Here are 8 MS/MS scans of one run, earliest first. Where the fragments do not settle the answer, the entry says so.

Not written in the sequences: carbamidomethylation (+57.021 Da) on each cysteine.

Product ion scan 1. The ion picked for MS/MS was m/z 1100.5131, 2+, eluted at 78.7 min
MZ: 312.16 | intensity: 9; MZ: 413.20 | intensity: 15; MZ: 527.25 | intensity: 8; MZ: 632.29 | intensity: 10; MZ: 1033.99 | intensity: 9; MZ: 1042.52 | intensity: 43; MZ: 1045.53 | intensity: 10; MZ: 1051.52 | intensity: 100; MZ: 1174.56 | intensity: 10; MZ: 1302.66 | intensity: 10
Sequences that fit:
1. [+42.0106]-SLS[+79.9663]TNSSVKEDEAQRIEGK, 35%
2. [+42.0106]-SLSTNSS[+79.9663]VKEDEAQRIEGK, 20%
3. [+42.0106]-S[+79.9663]LSTNSSVKEDEAQRIEGK, 15%
4. [+42.0106]-SLST[+79.9663]NSSVKEDEAQRIEGK, 10%
Positional isomers that this scan does not fully resolve.
Measured neutral mass: 2199.012 Da
Ion assignments (best match):
312.16  b3-98
413.20  b4-98
527.25  b5-98
1045.53  y9
1051.52  precursor-98^2
1174.56  y10
1302.66  y11

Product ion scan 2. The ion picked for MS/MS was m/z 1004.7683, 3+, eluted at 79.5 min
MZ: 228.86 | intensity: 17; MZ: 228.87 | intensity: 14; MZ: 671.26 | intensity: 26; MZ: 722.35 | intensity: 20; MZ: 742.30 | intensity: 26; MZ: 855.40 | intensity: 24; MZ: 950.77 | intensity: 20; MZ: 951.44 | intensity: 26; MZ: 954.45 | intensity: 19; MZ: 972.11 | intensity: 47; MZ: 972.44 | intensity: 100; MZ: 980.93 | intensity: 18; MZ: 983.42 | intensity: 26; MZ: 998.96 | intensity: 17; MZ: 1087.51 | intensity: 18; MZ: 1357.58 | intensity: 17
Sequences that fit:
1. TDTTDHALVADTDDEPIPSGRGSTAS[+79.9663]M[+15.9949]R, 15%
2. TDTTDHALVADTDDEPIPSGRGS[+79.9663]TASM[+15.9949]R, 15%
3. TDTTDHALVADTDDEPIPS[+79.9663]GRGSTASM[+15.9949]R, 15%
4. TDTTDHALVADTDDEPIPSGRGST[+79.9663]ASM[+15.9949]R, 10%
Positional isomers that this scan does not fully resolve.
Measured neutral mass: 3011.283 Da
Ion assignments (best match):
671.26  b6
722.35  y14-98^2
742.30  b7
855.40  b8
954.45  b9
972.11  precursor-98^3
972.44  precursor-98^3+i
980.93  y19-98^2

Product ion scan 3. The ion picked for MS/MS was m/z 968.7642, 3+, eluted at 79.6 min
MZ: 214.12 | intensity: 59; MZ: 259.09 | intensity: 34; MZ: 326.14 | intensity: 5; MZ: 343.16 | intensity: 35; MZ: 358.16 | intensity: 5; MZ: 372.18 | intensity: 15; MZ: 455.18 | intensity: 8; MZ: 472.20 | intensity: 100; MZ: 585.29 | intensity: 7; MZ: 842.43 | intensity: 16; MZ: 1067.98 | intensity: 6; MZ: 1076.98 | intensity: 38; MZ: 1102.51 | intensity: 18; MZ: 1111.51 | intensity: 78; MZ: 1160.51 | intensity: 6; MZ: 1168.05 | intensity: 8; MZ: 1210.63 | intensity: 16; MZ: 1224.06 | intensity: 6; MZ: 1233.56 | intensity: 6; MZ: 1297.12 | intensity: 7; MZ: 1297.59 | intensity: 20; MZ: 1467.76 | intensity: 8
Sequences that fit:
1. NVEEIPS[+79.9663]NDEDDEKGPLTPRPESEK, 60%
2. NVEEIPSNDEDDEKGPLT[+79.9663]PRPESEK, 30%
Positional isomers that this scan does not fully resolve.
Measured neutral mass: 2903.271 Da
Ion assignments (best match):
214.12  b2
259.09  internal EE
326.14  b3-17
343.16  b3
358.16  internal VEE
372.18  internal EEI
455.18  b4-17
472.20  b4
585.29  b5
842.43  y7
1111.51  y20-98^2
1160.51  y20^2
1168.05  y21-98^2
1210.63  y11
1467.76  y13

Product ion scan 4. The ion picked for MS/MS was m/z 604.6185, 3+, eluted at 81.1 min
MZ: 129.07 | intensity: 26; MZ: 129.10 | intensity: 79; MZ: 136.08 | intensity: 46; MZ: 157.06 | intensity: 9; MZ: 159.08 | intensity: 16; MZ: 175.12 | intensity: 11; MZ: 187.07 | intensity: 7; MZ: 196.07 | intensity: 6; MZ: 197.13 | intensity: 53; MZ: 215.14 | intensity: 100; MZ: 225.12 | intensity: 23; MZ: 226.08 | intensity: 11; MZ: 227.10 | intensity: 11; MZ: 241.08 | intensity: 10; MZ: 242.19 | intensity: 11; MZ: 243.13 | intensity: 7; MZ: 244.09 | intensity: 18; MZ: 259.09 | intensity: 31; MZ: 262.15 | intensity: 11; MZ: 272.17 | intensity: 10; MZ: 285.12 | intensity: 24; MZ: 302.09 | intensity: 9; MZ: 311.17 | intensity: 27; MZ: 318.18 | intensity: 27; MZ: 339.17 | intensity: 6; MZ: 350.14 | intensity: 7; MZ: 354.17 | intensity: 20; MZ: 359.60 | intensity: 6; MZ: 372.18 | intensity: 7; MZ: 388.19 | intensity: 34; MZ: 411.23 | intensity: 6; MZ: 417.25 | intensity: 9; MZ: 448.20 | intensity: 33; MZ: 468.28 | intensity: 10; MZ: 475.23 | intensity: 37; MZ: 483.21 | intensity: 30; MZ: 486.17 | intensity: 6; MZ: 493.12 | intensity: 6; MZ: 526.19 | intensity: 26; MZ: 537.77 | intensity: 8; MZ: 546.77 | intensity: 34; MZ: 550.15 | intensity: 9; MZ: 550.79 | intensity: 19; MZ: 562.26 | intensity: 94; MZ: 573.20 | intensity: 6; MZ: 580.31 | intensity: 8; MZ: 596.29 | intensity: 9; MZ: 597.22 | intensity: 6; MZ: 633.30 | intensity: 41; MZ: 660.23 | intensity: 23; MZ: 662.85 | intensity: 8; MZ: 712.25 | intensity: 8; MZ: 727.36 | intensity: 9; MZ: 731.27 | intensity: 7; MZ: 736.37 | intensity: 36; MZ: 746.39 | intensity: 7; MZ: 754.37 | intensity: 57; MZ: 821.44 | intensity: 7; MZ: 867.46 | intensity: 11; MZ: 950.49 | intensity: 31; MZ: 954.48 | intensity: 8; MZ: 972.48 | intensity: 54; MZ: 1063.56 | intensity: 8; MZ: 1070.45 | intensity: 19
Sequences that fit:
1. EIEELKPEIASSGS[+79.9663]SR, 75%
2. EIEELKPEIASSGSS[+79.9663]R, 20%
Positional isomers that this scan does not fully resolve.
Measured neutral mass: 1810.834 Da
Ion assignments (best match):
159.08  internal AS
175.12  y1
215.14  a2
225.12  b2-18
227.10  internal PE
241.08  internal EE-18
242.19  internal LK
243.13  b2
259.09  internal EE
262.15  y2
354.17  b3-18
372.18  b3
388.19  y4-98
411.23  b7-18^2
468.28  internal ELKP
475.23  y5-98
483.21  b4-18
486.17  y4
550.79  y11-98^2
562.26  y6-98
573.20  y5
596.29  b5-18
633.30  y7-98
660.23  y6
731.27  y7
736.37  y14-98^2
746.39  y8-98
821.44  b7-18
950.49  b8-18
972.48  y10-98
1063.56  b9-18
1070.45  y10

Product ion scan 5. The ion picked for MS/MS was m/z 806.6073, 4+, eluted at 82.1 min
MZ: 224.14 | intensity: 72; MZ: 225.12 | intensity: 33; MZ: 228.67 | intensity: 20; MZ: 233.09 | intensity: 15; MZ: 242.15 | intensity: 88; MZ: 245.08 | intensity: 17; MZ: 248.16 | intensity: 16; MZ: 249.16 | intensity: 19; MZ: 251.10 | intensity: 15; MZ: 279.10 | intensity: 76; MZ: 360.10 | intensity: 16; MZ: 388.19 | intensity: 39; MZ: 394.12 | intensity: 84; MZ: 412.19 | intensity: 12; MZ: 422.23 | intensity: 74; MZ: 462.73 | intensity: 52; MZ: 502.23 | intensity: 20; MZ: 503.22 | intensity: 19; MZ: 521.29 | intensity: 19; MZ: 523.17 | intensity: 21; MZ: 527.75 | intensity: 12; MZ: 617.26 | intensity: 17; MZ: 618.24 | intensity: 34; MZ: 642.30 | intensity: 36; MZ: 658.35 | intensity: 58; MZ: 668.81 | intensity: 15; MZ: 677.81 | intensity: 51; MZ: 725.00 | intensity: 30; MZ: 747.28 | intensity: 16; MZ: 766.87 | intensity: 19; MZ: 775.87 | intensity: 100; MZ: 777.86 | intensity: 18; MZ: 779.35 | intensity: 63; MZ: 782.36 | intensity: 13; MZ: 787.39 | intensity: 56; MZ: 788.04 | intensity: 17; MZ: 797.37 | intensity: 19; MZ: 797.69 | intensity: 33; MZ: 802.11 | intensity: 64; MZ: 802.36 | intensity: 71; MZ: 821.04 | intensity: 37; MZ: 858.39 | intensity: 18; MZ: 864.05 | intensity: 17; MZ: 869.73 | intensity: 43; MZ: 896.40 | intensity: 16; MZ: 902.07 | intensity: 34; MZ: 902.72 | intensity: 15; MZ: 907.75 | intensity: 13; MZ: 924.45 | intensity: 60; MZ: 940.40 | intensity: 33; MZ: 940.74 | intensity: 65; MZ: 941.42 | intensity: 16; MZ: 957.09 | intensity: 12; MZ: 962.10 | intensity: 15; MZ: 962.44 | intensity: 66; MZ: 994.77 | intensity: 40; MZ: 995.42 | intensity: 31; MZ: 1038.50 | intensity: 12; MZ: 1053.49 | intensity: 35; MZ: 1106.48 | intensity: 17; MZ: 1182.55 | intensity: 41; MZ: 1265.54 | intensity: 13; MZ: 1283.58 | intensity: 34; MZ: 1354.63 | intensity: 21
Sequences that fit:
1. QLYDDEASEIRGES[+79.9663]PVATEEHEHVSSTK, 70%
2. QLYDDEAS[+79.9663]EIRGESPVATEEHEHVSSTK, 30%
Positional isomers that this scan does not fully resolve.
Measured neutral mass: 3222.400 Da
Ion assignments (best match):
224.14  b2-18
225.12  b2-17
242.15  b2
245.08  internal DE
248.16  y2
251.10  internal YD-28
279.10  internal YD
360.10  internal DDE
388.19  b3-17
394.12  internal YDD
422.23  y4
462.73  y8^2
502.23  b4-18
503.22  b4-17
521.29  y5
523.17  internal YDDE
617.26  b5-18
618.24  b5-17
642.30  y11^2
658.35  y6
668.81  y12-18^2
677.81  y12^2
725.00  y19^3
747.28  b6-17
766.87  y14-18^2
775.87  y14^2
787.39  y7
802.11  precursor-18^4
802.36  precursor-17^4
902.07  y24^3
924.45  y8
940.40  y25^3
940.74  y25^3+i
994.77  y26^3
1053.49  y9
1182.55  y10
1283.58  y11
1354.63  y12

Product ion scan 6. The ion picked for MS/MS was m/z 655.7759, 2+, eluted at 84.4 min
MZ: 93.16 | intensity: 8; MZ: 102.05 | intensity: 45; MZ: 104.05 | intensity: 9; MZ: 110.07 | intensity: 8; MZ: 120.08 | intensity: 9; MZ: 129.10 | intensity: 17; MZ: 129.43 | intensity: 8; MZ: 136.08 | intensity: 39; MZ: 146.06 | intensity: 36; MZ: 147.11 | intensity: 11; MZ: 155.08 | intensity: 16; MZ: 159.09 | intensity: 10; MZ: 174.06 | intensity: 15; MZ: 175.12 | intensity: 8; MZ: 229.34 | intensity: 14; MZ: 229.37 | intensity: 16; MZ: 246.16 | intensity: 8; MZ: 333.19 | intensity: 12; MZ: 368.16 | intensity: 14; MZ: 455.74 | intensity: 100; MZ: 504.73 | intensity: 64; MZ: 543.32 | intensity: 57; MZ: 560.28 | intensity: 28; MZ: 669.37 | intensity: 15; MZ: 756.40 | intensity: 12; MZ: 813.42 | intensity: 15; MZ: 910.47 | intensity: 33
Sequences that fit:
1. [+42.0106]-MEPGSGS[+79.9663]PLSAR, 95%
Mods: acetylation on the N-terminus and phosphorylation on S7
Monoisotopic mass: 1309.5374 Da
Matched intensity: 71%
Measured neutral mass: 1309.537 Da
Ion assignments:
102.05  Imm-E
104.05  Imm-M
146.06  a1
155.08  internal PG
174.06  b1
175.12  y1
246.16  y2
333.19  y3
455.74  y10-98^2
504.73  y10^2
543.32  y5
669.37  y7-98
756.40  y8-98
813.42  y9-98
910.47  y10-98

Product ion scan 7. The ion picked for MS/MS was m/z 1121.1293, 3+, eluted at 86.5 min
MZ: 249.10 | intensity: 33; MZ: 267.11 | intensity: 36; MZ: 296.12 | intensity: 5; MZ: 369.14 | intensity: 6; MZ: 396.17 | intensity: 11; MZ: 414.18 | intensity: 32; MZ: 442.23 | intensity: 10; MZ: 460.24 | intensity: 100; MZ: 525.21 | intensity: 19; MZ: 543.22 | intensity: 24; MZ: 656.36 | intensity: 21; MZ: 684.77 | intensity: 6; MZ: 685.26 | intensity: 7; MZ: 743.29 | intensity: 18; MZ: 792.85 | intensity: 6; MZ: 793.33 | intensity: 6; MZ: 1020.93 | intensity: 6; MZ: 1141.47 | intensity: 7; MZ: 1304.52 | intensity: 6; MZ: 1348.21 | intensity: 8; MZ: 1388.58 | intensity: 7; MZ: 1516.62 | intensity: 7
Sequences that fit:
1. EHFEPEDDHSYVVESQEYSSSGS[+79.9663]PVPSEK, 50%
2. EHFEPEDDHSYVVESQEYSSS[+79.9663]GSPVPSEK, 10%
3. EHFEPEDDHSYVVESQEYSS[+79.9663]SGSPVPSEK, 10%
4. EHFEPEDDHSYVVESQEYS[+79.9663]SSGSPVPSEK, 10%
Positional isomers that this scan does not fully resolve.
Measured neutral mass: 3360.366 Da
Ion assignments (best match):
249.10  b2-18
267.11  b2
396.17  b3-18
414.18  b3
442.23  y4-18
460.24  y4
525.21  b4-18
543.22  b4
656.36  y6
684.77  b11-18^2
743.29  b12^2
792.85  b13^2
1020.93  b17-17^2
1141.47  y11
1304.52  y12

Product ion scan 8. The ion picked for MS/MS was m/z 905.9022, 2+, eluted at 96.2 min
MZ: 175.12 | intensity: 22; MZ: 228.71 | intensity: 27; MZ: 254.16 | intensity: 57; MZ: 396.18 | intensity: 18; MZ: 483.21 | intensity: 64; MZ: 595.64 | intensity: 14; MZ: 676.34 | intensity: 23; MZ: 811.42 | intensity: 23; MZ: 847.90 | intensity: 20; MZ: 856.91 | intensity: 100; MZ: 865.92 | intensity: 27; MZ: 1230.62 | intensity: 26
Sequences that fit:
1. RPCS[+79.9663]PISAADCLVER, 90%
Mods: phosphorylation on S4
Monoisotopic mass: 1809.7903 Da
Matched intensity: 74%
Measured neutral mass: 1809.790 Da
Ion assignments:
175.12  y1
254.16  b2
396.18  b3-18
483.21  b4-98
676.34  y5
856.91  precursor-98^2
1230.62  y11

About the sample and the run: organism=Caenorhabditis elegans. Young adult worms sonicated in PTS buffer; biotinylated proteins enriched on streptavidin agarose; reduced, alkylated, trypsin digested, detergent removed, C18 desalted. Conditions of this sample: material: whole animals, neuronal proteins labelled by TurboID; genotype: pan-neuronal pkc-1(A160E) gain of function; pan-neuronal TurboID; time: young adult; extract: streptavidin-enriched proteins, phosphopeptides. Proteins were subjected to digestion with trypsin. The fragmentation method was HCD, and the measurements were made on Q Exactive HF.